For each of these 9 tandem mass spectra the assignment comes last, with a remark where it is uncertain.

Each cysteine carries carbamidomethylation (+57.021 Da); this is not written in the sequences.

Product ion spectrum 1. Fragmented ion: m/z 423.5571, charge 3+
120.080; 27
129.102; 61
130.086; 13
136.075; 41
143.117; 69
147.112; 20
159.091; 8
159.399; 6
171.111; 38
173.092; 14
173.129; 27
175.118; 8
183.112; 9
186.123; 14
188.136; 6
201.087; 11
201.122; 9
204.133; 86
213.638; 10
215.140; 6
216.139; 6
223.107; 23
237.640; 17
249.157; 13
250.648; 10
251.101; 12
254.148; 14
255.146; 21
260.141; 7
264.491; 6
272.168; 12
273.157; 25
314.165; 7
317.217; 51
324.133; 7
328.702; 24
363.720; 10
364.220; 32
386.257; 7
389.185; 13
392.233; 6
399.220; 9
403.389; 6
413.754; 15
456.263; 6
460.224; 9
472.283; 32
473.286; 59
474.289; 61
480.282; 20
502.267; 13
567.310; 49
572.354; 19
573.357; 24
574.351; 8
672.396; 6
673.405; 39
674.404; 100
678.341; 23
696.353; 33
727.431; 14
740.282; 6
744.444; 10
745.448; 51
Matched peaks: 147.11 (y1), 204.13 (y2), 317.22 (y3), 480.28 (y4), 567.31 (y5), 696.35 (y6), 260.14 (b2), 389.19 (b3), 502.27 (b4), 129.10 (y1-H2O), 130.09 (y1-NH3), 186.12 (y2-H2O), 678.34 (y6-H2O), 136.08 (immonium Y)
Candidate: MKEIAESYLGK
Probability correct: 99%
Next best: none in contention
Mass error: +1.0 ppm
Protein: Heat shock 70 kDa protein C (hsp-3, P27420)

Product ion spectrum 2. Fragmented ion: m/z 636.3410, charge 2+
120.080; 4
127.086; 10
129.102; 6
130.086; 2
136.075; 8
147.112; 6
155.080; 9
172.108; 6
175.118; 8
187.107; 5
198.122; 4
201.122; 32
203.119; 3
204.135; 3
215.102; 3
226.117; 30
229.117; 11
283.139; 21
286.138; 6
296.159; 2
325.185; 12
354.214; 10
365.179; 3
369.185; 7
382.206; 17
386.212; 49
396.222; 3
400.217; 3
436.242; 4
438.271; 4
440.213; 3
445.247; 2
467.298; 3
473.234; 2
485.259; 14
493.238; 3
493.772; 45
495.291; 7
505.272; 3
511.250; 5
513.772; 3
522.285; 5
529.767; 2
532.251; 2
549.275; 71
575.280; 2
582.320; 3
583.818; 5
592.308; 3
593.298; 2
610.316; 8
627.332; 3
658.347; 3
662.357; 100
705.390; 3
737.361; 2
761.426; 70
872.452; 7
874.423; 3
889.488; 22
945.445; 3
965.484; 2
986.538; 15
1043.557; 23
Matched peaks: 175.12 (y1), 386.21 (y3), 549.28 (y4), 662.36 (y5), 761.43 (y6), 889.49 (y7), 445.25 (y7 2+), 986.54 (y8), 493.77 (y8 2+), 1043.56 (y9), 522.29 (y9 2+), 229.12 (b2), 286.14 (b3), 511.25 (b5), 610.32 (b6), 369.19 (y3-NH3), 532.25 (y4-NH3), 872.45 (y7-NH3), 485.26 (y8-NH3 2+), 513.77 (y9-NH3 2+), 365.18 (b4-H2O), 493.24 (b5-H2O), 592.31 (b6-H2O), 705.39 (b7-H2O), 201.12 (a2), 582.32 (a6), 627.33 (prec-H2O 2+), 127.09 (int. GP-CO), 155.08 (int. GP), 198.12 (int. PQ-CO), 226.12 (int. PQ), 283.14 (int. GPQ), 325.19 (int. PQV), 382.21 (int. GPQV), 396.22 (int. LGPQ), 438.27 (int. PQVI), 136.08 (immonium Y)
Candidate: DLGPQVIYPNR
Probability correct: 99%
Next best: none in contention
Mass error: +0.4 ppm
Protein: YTH domain-containing protein (C15C6.3, Q9XVT2)

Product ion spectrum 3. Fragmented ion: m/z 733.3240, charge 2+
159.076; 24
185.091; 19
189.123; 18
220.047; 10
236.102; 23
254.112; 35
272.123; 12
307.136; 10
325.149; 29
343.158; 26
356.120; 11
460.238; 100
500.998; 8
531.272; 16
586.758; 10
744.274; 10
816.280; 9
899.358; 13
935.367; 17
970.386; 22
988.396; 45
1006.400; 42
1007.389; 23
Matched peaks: 189.12 (y2), 460.24 (y5), 531.27 (y6), 935.37 (b12), 1006.40 (b13), 356.12 (b5-H2O), 988.40 (b13-H2O), 159.08 (int. SA), 185.09 (int. PS), 254.11 (int. PSS-H2O), 272.12 (int. PSS), 343.16 (int. APSS)
Candidate: SGGGDAGSSTSAAPSSAV
Probability correct: 60%
Next best: anything else (40%)

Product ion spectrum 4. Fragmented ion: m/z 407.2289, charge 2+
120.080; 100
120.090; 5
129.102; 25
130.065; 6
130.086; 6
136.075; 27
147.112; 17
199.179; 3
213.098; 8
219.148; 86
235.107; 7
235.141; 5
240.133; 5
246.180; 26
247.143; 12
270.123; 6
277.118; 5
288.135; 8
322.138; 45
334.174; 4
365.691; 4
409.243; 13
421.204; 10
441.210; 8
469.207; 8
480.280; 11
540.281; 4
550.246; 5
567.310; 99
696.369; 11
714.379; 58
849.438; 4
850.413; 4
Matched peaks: 147.11 (y1), 246.18 (y2), 409.24 (y3), 480.28 (y4), 567.31 (y5), 714.38 (y6), 247.14 (b2), 334.17 (b3), 129.10 (y1-H2O), 130.09 (y1-NH3), 696.37 (y6-H2O), 219.15 (a2), 235.11 (int. FS), 322.14 (int. SAY), 421.20 (int. SAYV), 469.21 (int. FSAY), 120.08 (immonium F), 136.08 (immonium Y)
Candidate: VFSAYVK
Probability correct: 99%
Next best: none in contention
Mass error: +0.0 ppm
Protein: Actin-related protein 2/3 complex subunit (arx-3, A0A3P6PCS5)

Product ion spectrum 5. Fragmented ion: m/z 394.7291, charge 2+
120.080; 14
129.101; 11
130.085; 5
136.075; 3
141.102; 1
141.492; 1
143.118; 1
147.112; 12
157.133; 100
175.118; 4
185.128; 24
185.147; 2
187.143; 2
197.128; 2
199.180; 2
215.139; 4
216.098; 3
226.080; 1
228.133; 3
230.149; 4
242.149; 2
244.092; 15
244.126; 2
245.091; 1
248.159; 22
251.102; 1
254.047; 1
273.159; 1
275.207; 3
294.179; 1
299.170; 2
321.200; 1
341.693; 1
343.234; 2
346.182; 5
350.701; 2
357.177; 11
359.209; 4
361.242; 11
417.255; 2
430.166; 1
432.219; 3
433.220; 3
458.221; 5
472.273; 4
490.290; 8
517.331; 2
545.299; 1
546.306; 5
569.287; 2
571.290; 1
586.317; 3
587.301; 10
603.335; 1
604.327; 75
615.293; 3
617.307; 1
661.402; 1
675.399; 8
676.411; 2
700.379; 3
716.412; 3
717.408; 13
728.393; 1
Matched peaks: 147.11 (y1), 248.16 (y2), 361.24 (y3), 490.29 (y4), 604.33 (y5), 717.41 (y6), 359.21 (y6 2+), 185.13 (b2), 299.17 (b3), 129.10 (y1-H2O), 130.09 (y1-NH3), 230.15 (y2-H2O), 343.23 (y3-H2O), 472.27 (y4-H2O), 586.32 (y5-H2O), 587.30 (y5-NH3), 700.38 (y6-NH3), 157.13 (a2), 187.14 (int. LT-CO), 197.13 (int. LT-H2O), 215.14 (int. LT), 216.10 (int. NE-CO), 226.08 (int. NE-H2O), 228.13 (int. LN), 244.09 (int. NE), 357.18 (int. LNE), 458.22 (int. NELT)
Candidate: ALNELTK
Probability correct: 99%
Next best: none in contention
Mass error: -0.4 ppm
Protein: 26S proteasome non-ATPase regulatory subunit 8 (rpn-12, Q23449)

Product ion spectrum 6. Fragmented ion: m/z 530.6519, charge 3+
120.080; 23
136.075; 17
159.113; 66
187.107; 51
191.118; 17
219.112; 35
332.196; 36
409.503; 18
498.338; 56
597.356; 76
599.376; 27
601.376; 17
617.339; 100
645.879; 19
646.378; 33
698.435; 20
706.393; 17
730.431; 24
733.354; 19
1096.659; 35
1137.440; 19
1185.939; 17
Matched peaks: 498.34 (y4), 599.38 (y5), 1096.66 (y10), 597.36 (y11 2+), 645.88 (y12 2+), 187.11 (b2), 159.11 (a2), 120.08 (immonium F)
Candidate: SVLPPPGPFVTPILR
Probability correct: 90%
Next best: none in contention
Mass error: -0.1 ppm
Protein: Protein let-418 (let-418, G5EBZ4)

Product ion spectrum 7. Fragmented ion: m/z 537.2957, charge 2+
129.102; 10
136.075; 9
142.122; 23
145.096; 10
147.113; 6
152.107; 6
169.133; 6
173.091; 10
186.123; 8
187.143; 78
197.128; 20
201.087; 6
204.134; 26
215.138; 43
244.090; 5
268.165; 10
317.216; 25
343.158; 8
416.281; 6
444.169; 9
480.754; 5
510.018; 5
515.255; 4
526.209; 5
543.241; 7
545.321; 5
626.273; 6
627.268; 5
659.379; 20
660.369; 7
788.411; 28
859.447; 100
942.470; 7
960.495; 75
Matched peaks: 147.11 (y1), 204.13 (y2), 317.22 (y3), 416.28 (y4), 545.32 (y5), 659.38 (y6), 788.41 (y7), 859.45 (y8), 960.50 (y9), 480.75 (y9 2+), 215.14 (b2), 129.10 (y1-H2O), 186.12 (y2-H2O), 197.13 (b2-H2O), 268.17 (b3-H2O), 187.14 (a2), 145.10 (int. TA-CO), 173.09 (int. TA), 201.09 (int. AE), 244.09 (int. EN), 343.16 (int. NEV), 444.17 (int. AENE)
Candidate: ITAENEVLGK
Probability correct: 99%
Next best: none in contention
Mass error: +0.4 ppm
Protein: Piwi domain-containing protein (ppw-2, Q9N585)

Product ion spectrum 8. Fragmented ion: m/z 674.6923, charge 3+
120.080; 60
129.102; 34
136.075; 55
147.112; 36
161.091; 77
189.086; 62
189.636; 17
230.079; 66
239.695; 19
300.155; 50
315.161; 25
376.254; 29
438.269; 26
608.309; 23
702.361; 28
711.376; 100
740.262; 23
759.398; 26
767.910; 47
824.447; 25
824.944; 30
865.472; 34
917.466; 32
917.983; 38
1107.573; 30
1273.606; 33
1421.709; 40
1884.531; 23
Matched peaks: 147.11 (y1), 376.25 (y3), 865.47 (y7), 1107.57 (y9), 767.91 (y14 2+), 824.45 (y15 2+), 189.09 (b2), 129.10 (y1-H2O), 702.36 (y13-H2O 2+), 759.40 (y14-NH3 2+), 161.09 (a2), 300.16 (int. GEL), 120.08 (immonium F), 824.94 (y15 2+ 13C)
Candidate: TSGELIGSGLNQFLNDKTK
Probability correct: 90%
Next best: none in contention
Mass error: +6.0 ppm
Protein: ATPase family AAA domain-containing protein 3 (atad-3, Q20748)

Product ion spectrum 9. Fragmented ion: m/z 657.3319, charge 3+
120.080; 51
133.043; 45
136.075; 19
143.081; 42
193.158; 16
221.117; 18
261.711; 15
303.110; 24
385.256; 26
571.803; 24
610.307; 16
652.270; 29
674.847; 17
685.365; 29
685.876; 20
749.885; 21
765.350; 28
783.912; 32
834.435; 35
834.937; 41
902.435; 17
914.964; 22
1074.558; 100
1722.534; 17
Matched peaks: 652.27 (y5), 765.35 (y6), 1074.56 (y9), 783.91 (y13 2+), 834.44 (y14 2+), 143.08 (b2), 303.11 (b3), 133.04 (immonium C(cam)), 834.94 (y14 2+ 13C)
Candidate: AACTELLHPLVLSCETR
Probability correct: 90%
Next best: none in contention
Mass error: -1.1 ppm
Protein: Monensin-resistant homolog 2 (mon-2, Q19338)

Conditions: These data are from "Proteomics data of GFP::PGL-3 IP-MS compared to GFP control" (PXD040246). Source organism: Caenorhabditis elegans. Recorded for this sample: material: embryos; treatment: heat stress (26 °C); extract: GFP-Trap immunoprecipitation. Peptides were produced with trypsin as the protease. Instrument: Orbitrap Exploris 480; fragmentation: HCD.